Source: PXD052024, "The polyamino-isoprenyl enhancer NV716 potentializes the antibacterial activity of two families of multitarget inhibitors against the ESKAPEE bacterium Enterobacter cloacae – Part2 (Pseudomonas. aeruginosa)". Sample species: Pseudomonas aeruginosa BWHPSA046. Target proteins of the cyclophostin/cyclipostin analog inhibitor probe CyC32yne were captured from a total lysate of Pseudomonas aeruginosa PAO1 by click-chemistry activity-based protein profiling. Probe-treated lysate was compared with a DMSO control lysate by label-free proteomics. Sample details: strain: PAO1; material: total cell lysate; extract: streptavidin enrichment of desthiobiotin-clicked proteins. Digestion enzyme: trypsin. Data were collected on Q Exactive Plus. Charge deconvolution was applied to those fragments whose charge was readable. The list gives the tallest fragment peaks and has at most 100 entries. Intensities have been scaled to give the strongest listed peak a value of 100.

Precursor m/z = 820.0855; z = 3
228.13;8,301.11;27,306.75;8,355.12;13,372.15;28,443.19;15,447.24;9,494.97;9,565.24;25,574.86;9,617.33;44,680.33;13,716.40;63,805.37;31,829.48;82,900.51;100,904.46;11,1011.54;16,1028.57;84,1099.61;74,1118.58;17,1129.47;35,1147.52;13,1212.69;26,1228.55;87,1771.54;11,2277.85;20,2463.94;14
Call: ANDAAGDGTTTATVLAQAIVNE[Carbamidomethyl]GLK, probability 35%
Fragment annotation: y5+ = 617.33, y6+ = 716.40, y7+ = 829.48, y8+ = 900.51, y9+ = 1028.57, y10+ = 1099.61, y11+ = 1212.69, b3+ = 301.11, b4+ = 372.15, b5+ = 443.19, y9-NH3+ = 1011.54, b4-NH3+ = 355.12, b13-H2O+ = 1129.47, b14-H2O+ = 1228.55